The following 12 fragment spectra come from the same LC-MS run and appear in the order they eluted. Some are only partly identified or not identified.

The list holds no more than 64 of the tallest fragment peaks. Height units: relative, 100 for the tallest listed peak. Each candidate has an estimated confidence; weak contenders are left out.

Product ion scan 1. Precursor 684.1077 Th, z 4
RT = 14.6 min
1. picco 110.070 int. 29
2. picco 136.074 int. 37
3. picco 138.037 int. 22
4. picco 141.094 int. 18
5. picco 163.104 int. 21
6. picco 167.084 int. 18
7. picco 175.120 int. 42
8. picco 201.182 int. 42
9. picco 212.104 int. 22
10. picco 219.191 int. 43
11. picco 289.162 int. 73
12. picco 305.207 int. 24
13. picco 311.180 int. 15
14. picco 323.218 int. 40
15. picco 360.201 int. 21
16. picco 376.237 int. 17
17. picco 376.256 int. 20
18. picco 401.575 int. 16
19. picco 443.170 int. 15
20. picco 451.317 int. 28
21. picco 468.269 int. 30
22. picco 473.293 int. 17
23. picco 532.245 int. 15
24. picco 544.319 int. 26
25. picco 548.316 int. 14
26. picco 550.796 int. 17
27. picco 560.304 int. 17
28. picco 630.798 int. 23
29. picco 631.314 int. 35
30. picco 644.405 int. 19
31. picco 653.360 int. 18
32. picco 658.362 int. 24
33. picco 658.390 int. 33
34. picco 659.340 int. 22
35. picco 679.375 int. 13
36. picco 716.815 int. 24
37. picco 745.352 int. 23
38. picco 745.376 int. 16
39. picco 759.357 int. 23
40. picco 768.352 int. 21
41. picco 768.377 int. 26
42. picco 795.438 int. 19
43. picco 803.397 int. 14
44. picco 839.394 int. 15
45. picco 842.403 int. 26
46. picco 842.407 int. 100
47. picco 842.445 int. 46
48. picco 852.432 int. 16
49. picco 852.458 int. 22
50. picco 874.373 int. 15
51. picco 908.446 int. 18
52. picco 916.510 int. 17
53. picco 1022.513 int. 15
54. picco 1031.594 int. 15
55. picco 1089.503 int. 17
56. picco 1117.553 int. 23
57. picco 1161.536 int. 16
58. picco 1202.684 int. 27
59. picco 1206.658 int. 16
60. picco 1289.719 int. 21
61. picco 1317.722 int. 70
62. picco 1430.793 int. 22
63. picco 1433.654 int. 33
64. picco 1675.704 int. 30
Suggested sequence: [+304.2054]-ARPSESVSAQLLTSQDEAGPTER
How sure: high
Protein: protein-serine/threonine phosphatase (Ahy_B09g096092, A0A444XI67)
Measured neutral mass: 2732.402 Da
Annotated peaks: y1 (175.120); y7 (759.357); y8 (874.373); b1 (376.256); b7 (1031.594); b10 (1317.722); b11 (1430.793); b8-H2O++ (550.796); a10 (1289.719)

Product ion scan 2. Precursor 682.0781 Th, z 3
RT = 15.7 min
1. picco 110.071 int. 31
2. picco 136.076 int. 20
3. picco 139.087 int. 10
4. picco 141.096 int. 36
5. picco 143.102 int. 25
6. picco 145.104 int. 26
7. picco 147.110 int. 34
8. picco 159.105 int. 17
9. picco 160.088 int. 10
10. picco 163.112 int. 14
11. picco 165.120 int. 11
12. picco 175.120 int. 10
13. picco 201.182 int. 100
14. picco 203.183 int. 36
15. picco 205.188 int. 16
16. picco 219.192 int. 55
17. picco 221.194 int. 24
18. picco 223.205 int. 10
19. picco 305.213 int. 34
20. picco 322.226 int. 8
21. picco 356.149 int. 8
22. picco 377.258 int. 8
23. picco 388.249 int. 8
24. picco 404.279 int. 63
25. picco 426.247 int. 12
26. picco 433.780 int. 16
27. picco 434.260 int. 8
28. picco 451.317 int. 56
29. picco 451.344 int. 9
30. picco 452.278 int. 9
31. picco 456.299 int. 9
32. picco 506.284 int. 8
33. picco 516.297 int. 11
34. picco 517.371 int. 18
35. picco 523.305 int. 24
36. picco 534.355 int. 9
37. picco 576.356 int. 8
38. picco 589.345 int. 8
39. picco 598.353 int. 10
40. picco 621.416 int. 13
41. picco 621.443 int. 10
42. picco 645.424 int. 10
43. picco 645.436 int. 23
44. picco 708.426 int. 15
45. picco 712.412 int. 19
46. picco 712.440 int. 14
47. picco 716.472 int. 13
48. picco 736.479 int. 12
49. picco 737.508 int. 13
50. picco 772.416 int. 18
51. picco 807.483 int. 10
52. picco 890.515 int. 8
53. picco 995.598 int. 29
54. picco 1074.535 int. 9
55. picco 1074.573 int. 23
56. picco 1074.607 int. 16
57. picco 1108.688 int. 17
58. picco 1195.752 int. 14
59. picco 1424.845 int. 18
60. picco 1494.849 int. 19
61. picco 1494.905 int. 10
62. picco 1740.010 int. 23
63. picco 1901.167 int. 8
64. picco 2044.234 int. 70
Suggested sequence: [+304.2054]-K[+304.2054]EELSLDAVK[+304.2054]
How sure: high
Measured neutral mass: 2043.212 Da
Annotated peaks: y1 (451.317); y3 (621.416); b1 (737.508); b2++ (433.780); b3 (995.598); b4 (1108.688); b5++ (598.353); b7++ (712.412); b8 (1494.849); b5-H2O++ (589.345); precursor (2044.234); intact tag (305.213)

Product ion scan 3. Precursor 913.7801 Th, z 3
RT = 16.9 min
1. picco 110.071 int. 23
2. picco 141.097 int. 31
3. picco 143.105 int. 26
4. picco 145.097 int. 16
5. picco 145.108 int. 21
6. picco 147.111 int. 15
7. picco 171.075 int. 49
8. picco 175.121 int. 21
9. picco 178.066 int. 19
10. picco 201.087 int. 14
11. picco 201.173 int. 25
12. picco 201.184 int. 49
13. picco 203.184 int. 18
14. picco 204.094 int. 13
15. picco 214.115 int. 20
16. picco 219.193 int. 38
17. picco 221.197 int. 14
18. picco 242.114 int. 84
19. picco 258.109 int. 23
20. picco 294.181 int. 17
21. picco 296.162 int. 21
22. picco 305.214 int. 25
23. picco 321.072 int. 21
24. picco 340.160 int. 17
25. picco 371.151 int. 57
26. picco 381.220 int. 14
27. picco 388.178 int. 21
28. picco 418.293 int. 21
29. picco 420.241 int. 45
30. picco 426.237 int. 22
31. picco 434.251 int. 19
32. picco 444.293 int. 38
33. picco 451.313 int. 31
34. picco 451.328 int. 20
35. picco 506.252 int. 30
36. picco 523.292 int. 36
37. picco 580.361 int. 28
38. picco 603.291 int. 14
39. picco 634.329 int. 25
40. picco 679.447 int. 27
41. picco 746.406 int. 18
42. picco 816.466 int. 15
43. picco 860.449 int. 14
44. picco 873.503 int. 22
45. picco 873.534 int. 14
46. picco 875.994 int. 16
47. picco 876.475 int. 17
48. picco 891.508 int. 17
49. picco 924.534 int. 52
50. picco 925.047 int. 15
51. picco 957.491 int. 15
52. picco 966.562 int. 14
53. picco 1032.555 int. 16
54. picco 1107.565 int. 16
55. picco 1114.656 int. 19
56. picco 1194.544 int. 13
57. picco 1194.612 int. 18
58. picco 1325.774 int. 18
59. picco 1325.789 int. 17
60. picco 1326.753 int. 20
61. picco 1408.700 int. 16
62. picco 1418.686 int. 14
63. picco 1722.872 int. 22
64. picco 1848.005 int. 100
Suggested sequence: [+42.0106]-AGAEC[+57.0215]C[+57.0215]SNPPTLNPNAGIGHVEK[+304.2054]
How sure: high
Measured neutral mass: 2738.318 Da
Annotated peaks: y1 (451.313); y2 (580.361); y5 (873.503); y8 (1114.656); y10 (1325.774); y14++ (875.994); y15 (1848.005); y15++ (924.534); b2 (171.075); b3 (242.114); b4 (371.151); a3 (214.115); internal-GAE (258.109); internal-PPT (296.162); internal-PNAG (340.160); internal-PTLN (426.237); imm(H) (110.071); intact tag (305.214)

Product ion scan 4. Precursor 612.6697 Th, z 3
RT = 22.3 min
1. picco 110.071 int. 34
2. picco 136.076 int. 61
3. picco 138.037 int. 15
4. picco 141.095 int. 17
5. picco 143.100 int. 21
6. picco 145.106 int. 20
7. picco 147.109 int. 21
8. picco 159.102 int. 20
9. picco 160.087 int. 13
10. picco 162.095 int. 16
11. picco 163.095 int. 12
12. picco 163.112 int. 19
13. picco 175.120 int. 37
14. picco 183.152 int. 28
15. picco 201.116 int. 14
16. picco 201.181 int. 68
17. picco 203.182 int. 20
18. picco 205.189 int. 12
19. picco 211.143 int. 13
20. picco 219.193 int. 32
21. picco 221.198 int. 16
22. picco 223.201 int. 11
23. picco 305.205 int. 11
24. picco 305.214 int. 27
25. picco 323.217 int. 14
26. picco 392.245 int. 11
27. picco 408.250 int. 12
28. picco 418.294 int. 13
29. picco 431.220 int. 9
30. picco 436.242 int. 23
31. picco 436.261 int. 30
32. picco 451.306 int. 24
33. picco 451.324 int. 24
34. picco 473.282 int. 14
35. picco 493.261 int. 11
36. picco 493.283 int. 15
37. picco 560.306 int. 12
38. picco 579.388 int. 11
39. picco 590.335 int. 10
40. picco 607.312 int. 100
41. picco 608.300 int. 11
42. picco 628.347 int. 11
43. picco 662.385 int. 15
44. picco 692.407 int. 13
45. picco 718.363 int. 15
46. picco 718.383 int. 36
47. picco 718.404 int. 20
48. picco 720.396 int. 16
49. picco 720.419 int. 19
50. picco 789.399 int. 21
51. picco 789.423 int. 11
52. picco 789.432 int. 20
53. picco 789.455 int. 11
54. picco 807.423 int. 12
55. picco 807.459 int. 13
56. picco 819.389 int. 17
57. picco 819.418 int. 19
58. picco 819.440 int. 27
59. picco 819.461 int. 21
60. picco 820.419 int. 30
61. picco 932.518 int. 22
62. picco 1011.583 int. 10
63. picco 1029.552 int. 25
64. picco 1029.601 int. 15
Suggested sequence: [+304.2054]-MGNLSPLTGTSGQIR
How sure: low
Lower-ranked matches: [+304.2054]-MGNISPLTGTSGQIR [low]
The I/L forms fit the peaks equally well.
Measured neutral mass: 1834.987 Da
Annotated peaks (best match): y1 (175.120); y4 (473.282); y5 (560.306); y7 (718.383); y8 (819.440); y9 (932.518); y10 (1029.552); b1 (436.261); b2 (493.283); b3 (607.312); b4 (720.396); b5 (807.423); b5-H2O (789.423); a4 (692.407); intact tag (305.214)

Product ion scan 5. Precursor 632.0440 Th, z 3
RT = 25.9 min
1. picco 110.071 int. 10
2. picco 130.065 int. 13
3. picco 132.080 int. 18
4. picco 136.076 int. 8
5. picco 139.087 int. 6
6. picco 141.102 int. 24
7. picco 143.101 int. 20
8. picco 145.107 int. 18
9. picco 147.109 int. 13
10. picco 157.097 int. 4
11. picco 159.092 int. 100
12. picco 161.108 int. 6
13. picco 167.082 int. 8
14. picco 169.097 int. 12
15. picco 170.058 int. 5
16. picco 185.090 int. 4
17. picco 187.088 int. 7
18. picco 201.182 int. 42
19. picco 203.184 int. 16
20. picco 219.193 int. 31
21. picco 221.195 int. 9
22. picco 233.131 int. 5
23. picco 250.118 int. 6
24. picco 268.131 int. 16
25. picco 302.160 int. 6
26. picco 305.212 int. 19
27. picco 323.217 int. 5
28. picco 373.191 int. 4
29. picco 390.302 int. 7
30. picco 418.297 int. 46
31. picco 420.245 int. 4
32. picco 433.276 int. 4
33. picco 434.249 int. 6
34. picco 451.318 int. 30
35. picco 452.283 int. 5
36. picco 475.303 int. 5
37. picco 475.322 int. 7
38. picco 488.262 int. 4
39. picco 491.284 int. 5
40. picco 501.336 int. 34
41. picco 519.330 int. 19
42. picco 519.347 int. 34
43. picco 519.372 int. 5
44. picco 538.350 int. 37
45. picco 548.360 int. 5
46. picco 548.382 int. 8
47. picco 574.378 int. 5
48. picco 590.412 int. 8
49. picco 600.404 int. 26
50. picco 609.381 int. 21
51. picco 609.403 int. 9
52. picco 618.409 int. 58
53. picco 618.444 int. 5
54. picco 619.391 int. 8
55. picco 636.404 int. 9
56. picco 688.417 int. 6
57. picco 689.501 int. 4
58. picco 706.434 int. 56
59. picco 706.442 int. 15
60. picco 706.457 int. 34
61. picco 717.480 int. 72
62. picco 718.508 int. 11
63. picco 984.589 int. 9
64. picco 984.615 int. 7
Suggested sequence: [+304.2054]-ITVVPSTWPASK[+304.2054]
How sure: very high
Protein: carbamoyl-phosphate synthase (glutamine-hydrolyzing) (Ahy_B10g102265, A0A444X1R7)
Measured neutral mass: 1893.110 Da
Annotated peaks: y1 (451.318); y2 (538.350); y3 (609.381); y4 (706.442); b1 (418.297); b2 (519.347); b3 (618.409); b4 (717.480); b2-H2O (501.336); b3-H2O (600.404); b7-H2O (984.615); a1 (390.302); a3 (590.412); internal-PA-CO (141.102); internal-PS-CO (157.097); internal-PS-H2O (167.082); internal-PA (169.097); internal-PS (185.090); imm(W) (159.092); intact tag (305.212)

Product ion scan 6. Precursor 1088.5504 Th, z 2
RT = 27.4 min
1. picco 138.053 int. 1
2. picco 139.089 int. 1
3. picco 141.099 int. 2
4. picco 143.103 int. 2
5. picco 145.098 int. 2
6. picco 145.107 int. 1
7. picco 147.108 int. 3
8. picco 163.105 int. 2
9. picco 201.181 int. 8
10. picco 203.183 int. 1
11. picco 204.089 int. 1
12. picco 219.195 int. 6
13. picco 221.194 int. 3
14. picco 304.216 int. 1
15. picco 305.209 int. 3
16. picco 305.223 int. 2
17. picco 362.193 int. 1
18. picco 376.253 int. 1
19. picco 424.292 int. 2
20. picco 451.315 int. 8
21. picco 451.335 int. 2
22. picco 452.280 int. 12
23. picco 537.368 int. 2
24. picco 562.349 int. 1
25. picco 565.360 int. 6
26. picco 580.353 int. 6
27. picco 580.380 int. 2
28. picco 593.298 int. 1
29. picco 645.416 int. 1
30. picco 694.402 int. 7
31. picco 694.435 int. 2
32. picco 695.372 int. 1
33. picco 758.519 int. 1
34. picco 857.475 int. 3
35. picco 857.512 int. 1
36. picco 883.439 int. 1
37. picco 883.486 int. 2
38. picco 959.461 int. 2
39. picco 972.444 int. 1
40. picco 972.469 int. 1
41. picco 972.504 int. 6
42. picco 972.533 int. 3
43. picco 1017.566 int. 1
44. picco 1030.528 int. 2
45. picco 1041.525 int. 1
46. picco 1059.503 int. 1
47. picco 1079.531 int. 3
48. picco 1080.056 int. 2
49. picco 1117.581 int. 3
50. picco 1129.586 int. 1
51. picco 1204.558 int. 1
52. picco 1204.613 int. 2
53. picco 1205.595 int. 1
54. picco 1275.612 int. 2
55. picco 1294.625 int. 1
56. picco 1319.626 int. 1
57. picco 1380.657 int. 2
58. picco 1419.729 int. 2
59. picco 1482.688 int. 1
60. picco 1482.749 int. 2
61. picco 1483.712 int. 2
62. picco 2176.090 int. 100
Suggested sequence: [+304.2054]-FIEYDSSFSTDEK[+304.2054]
How sure: very high
Protein: peptidylprolyl isomerase (Ahy_A04g019835, A0A445DGU8)
Measured neutral mass: 2175.086 Da
Annotated peaks: y1 (451.315); y2 (580.353); y6 (1030.528); y7 (1117.581); y8 (1204.613); y9 (1319.626); y10 (1482.688); b1 (452.280); b2 (565.360); b3 (694.402); b4 (857.475); b5 (972.504); b9 (1380.657); y2-H2O (562.349); b6-H2O (1041.525); b8-H2O (1275.612); a1 (424.292); a2 (537.368); precursor-H2O++ (1079.531); precursor-NH3++ (1080.056); precursor (2176.090); intact tag (305.209)

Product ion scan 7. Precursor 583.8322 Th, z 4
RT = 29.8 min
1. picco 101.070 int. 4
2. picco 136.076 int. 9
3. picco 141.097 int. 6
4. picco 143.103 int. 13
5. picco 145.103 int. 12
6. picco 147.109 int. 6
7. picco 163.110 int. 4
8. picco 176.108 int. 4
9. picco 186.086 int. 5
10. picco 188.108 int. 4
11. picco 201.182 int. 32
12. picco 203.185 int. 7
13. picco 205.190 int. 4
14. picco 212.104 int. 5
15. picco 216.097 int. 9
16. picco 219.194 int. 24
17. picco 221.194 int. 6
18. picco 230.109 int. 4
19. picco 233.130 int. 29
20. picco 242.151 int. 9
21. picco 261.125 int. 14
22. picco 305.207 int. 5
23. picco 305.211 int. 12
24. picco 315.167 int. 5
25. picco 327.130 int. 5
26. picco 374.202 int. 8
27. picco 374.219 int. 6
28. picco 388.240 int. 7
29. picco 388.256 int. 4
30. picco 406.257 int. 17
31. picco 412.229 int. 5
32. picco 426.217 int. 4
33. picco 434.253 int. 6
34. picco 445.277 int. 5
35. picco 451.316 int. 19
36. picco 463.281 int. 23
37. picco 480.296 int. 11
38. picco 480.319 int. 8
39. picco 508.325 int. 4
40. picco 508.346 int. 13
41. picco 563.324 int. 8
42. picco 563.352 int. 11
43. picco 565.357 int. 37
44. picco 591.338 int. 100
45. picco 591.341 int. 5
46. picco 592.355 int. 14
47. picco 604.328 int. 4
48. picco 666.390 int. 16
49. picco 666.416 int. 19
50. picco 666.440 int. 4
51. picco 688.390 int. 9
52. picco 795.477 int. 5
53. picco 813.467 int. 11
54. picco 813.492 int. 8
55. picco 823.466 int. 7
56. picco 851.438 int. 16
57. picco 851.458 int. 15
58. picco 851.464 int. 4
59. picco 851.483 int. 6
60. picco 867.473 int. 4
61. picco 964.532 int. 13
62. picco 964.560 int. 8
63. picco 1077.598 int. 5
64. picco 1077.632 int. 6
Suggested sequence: [+304.2054]-TGQPYILQTNVFTGGK[+304.2054]
How sure: very high
Measured neutral mass: 2331.300 Da
Annotated peaks: y1 (451.316); y2 (508.346); y3 (565.357); y4 (666.416); y5 (813.467); b1 (406.257); b2 (463.281); b3 (591.341); b4 (688.390); b5 (851.458); b6 (964.532); b7 (1077.632); y5-H2O (795.477); b2-H2O (445.277); a3 (563.352); internal-TGG (216.097); internal-TNV (315.167); imm(Q) (101.070); imm(Y) (136.076); intact tag (305.211)

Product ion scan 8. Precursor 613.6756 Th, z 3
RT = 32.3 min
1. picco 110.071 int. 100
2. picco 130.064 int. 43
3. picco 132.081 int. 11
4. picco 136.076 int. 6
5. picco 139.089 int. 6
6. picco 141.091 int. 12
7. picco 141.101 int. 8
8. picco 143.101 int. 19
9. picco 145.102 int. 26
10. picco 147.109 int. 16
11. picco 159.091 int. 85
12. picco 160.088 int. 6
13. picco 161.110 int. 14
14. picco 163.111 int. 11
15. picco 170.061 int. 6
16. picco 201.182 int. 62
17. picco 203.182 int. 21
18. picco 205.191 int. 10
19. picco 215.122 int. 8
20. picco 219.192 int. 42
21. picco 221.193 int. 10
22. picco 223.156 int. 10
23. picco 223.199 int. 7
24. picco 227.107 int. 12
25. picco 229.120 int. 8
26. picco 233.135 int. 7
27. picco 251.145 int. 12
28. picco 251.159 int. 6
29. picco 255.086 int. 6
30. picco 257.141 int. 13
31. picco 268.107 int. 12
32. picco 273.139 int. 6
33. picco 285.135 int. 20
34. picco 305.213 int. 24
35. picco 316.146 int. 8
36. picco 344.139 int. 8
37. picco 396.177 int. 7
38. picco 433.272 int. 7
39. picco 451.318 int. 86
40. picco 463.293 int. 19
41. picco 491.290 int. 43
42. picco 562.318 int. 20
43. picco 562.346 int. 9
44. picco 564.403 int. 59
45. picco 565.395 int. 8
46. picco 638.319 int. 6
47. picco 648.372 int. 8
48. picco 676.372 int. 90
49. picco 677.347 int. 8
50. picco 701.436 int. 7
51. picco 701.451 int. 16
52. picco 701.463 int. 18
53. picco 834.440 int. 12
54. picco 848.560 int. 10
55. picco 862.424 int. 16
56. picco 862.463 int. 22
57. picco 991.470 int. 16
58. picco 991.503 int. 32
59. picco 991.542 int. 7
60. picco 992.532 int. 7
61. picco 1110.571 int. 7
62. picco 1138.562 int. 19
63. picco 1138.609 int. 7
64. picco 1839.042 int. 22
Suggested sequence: [+304.2054]-WANWEFHLK[+304.2054]
How sure: very high
Measured neutral mass: 1838.005 Da
Annotated peaks: y1 (451.318); y2 (564.403); y3 (701.463); b1 (491.290); b2 (562.318); b3 (676.372); b4 (862.463); b5 (991.503); b6 (1138.562); b7++ (638.319); a1 (463.293); a3 (648.372); a6 (1110.571); internal-FH-CO (257.141); internal-FH (285.135); imm(H) (110.071); imm(W) (159.091); intact tag (305.213)

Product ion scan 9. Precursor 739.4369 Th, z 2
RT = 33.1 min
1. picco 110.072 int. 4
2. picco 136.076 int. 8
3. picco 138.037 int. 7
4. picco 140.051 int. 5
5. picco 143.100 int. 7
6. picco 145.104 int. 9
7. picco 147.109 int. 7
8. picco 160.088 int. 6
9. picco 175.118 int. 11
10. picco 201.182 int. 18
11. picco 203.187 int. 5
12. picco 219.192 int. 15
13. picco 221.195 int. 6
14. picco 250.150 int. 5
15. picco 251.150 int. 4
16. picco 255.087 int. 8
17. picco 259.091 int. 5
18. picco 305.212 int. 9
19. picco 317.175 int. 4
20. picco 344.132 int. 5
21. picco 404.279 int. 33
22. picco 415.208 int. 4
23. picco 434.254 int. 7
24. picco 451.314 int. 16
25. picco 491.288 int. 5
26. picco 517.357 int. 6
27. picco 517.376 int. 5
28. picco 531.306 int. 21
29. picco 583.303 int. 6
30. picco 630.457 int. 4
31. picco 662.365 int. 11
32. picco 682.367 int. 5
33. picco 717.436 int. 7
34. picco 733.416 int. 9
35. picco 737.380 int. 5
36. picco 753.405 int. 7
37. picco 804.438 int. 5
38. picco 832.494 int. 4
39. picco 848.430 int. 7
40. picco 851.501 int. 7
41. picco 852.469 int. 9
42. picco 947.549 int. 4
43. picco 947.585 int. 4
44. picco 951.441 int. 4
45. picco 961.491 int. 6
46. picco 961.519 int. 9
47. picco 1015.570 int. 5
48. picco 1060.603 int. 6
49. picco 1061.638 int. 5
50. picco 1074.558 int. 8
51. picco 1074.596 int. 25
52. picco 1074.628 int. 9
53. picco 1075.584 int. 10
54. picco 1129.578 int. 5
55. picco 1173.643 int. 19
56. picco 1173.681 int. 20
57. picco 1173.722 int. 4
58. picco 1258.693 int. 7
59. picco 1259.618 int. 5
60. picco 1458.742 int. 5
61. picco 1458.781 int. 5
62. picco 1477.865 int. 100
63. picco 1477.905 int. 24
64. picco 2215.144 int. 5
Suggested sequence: [+304.2054]-VLITTDVWAR
How sure: very high
Measured neutral mass: 1476.859 Da
Annotated peaks: y1 (175.118); y4 (531.306); y7 (848.430); y8 (961.519); y9 (1074.596); b1 (404.279); b2 (517.357); b3 (630.457); b6 (947.585); y3-NH3 (415.208); intact tag (305.212)

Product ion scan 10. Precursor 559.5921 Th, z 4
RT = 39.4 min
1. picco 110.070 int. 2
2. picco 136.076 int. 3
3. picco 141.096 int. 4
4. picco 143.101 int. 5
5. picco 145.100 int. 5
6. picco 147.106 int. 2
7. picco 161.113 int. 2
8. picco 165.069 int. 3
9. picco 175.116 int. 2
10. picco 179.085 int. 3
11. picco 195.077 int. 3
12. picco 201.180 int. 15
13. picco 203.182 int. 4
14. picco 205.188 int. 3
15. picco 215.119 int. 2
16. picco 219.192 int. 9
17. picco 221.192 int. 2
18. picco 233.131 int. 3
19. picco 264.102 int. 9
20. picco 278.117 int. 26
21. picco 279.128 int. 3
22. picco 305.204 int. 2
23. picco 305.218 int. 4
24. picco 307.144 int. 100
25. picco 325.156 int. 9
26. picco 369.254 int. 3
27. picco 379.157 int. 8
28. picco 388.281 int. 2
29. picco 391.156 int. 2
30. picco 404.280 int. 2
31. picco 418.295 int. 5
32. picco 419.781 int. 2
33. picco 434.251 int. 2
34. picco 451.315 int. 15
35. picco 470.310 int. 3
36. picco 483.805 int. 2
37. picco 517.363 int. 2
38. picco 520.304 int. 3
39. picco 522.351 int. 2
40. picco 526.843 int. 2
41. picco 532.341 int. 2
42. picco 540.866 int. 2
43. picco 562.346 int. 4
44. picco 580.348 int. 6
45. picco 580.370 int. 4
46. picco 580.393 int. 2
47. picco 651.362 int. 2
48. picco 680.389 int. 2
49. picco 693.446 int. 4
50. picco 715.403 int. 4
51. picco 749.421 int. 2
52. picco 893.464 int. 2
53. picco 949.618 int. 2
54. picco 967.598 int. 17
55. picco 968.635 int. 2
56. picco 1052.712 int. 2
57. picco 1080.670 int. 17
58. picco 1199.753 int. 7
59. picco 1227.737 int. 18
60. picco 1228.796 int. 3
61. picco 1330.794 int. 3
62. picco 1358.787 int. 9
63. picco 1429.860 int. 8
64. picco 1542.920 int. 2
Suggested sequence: [+304.2054]-K[+304.2054]TELFMALIEK[+304.2054]
How sure: very high
Measured neutral mass: 2234.339 Da
Annotated peaks: y1 (451.315); y2 (580.370); y3 (693.446); b1++ (369.254); b2++ (419.781); b3 (967.598); b4 (1080.670); b5 (1227.737); b6 (1358.787); b7 (1429.860); b7++ (715.403); b8 (1542.920); y2-H2O (562.346); b4-NH3++ (532.341); a5 (1199.753); a6 (1330.794)

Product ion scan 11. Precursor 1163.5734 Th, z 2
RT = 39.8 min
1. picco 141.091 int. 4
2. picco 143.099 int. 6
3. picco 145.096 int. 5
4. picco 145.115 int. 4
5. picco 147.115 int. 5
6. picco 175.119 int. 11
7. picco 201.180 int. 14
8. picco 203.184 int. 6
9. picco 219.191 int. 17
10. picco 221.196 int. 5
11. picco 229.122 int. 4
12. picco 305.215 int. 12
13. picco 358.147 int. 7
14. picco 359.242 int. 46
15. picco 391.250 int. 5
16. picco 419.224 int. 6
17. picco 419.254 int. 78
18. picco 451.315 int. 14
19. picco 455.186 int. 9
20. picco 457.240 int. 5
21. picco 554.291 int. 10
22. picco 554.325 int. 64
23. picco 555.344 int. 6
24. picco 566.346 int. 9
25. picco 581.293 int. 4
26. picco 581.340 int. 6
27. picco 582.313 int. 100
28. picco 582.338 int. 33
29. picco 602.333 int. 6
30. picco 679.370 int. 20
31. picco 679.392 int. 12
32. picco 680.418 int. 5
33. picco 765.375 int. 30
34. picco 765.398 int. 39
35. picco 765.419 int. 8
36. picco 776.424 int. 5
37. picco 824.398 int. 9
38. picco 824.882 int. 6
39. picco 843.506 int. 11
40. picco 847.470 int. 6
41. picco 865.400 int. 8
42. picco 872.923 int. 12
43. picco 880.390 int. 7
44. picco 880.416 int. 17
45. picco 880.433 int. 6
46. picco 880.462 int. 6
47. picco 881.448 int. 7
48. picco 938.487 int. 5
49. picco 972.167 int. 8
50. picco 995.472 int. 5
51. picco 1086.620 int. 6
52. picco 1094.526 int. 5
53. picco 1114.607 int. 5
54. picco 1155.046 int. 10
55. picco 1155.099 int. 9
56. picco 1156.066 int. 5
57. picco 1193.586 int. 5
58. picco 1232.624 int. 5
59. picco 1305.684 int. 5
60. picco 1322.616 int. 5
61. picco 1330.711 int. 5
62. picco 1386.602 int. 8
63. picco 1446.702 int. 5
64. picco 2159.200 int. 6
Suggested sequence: [+304.2054]-NYPPPMEVVDDYGADALR
How sure: very high
Measured neutral mass: 2325.132 Da
Annotated peaks: y1 (175.119); y3 (359.242); y6 (602.333); y7 (765.398); y8 (880.416); y10 (1094.526); y11 (1193.586); y12 (1322.616); y15++ (824.398); y16++ (872.923); b1 (419.254); b2 (582.313); b3 (679.370); b4 (776.424); b8 (1232.624); b10 (1446.702); y4-NH3 (457.240); a2 (554.325); precursor-NH3++ (1155.046); intact tag (305.215)

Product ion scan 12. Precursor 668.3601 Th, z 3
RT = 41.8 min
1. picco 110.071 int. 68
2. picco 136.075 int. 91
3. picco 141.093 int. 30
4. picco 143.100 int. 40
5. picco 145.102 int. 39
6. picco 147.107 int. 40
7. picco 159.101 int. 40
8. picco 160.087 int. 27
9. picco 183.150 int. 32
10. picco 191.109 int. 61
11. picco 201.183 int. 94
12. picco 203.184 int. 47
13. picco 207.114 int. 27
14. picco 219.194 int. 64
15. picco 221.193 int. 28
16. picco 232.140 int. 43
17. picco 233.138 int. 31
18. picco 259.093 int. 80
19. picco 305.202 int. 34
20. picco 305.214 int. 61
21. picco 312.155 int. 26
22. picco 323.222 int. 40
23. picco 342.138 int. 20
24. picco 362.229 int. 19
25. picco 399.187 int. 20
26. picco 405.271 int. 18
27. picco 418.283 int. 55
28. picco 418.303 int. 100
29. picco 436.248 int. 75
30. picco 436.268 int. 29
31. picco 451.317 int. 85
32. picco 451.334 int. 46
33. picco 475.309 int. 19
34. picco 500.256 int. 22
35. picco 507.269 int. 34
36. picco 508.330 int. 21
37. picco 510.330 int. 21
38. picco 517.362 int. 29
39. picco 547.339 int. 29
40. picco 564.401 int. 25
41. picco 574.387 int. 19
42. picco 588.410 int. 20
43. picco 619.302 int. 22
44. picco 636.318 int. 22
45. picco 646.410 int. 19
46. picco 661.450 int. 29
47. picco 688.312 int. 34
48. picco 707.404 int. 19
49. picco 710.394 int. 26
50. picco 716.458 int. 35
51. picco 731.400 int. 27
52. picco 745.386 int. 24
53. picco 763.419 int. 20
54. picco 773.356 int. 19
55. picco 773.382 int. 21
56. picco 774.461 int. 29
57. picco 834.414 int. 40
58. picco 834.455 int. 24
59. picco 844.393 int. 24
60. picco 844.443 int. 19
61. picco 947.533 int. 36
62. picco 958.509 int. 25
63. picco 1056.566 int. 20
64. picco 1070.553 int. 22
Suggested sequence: [+304.2054]-MPETALVIAHEAFNR
How sure: high
Protein: Carbohydrate kinase PfkB domain-containing protein (Ahy_A02g008283, A0A445EE31)
Measured neutral mass: 2002.058 Da
Annotated peaks: y4 (507.269); y5 (636.318); y6 (773.356); y7 (844.393); y9 (1056.566); b1 (436.248); b6 (947.533); b4-H2O (745.386); imm(H) (110.071); intact tag (305.214)

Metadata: The sample is from Arachis hypogaea. Conditions of this sample: run type: fraction series; material: shell; extract: high-pH reversed-phase peptide fraction; itraq channels: mixed treatment conditions. Enzyme used for proteolysis: trypsin. For these measurements the instrument was TripleTOF 5600.